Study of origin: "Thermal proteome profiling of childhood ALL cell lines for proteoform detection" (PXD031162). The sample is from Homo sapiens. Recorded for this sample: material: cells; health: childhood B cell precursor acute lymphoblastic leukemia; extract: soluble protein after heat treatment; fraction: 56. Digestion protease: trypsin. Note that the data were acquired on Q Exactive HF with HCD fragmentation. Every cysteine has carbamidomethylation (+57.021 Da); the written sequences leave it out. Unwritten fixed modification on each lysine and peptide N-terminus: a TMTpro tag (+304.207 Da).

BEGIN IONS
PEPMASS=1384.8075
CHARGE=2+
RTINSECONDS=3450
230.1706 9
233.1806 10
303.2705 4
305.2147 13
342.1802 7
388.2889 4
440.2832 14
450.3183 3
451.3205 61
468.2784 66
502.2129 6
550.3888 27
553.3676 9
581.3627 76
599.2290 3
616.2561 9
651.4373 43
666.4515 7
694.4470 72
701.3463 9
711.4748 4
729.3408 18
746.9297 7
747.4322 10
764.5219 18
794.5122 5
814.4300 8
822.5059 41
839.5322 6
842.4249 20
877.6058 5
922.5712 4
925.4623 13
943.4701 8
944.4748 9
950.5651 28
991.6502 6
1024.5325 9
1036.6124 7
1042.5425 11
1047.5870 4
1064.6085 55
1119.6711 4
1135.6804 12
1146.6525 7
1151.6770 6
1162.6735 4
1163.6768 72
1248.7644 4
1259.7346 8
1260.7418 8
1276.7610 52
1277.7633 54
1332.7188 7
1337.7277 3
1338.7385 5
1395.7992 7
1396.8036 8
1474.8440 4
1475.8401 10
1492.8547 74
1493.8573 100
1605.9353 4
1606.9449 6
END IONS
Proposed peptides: {"YLIQQNVIPPFCNLLTVK": "99%"}
Modifications: only the fixed ones
Share of listed intensity explained: 87%
Precursor neutral mass: 2767.600 Da
What each peak is: 1493.8573 (y10+ iso1); 581.3627 (b2+); 1492.8547 (y10+); 1163.6768 (b7+); 694.4470 (b3+); 468.2784 (b1+); 451.3205 (y1+); 1064.6085 (b6+); 1277.7633 (b8+ iso1); 1276.7610 (b8+); 651.4373 (y3+); 822.5059 (b4+); 950.5651 (b5+); 550.3888 (y2+); 729.3408 (internal PPFCNL); 764.5219 (y4+); 440.2832 (a1+); 305.2147 (cleaved tag); 1135.6804 (a7+); 1475.8401 (y10-NH3+); 747.4322 (y10++ iso1); 616.2561 (internal PPFCN); 553.3676 (a2+); 1396.8036 (y9+ iso1); 1260.7418 (b8-NH3+ iso1); 1259.7346 (b8-NH3+); 666.4515 (a3+); 746.9297 (y10++); 1036.6124 (a6+); 1395.7992 (y9+); 1146.6525 (b7-NH3+); 342.1802 (internal QNV); 502.2129 (internal PPFC); 1606.9449 (y11+ iso1); 1151.6770 (y7+); 991.6502 (y6+); 877.6058 (y5+); 794.5122 (a4+); 1248.7644 (a8+); 1474.8440 (y10-H2O+); 922.5712 (a5+); 1047.5870 (b6-NH3+); 1605.9353 (y11+)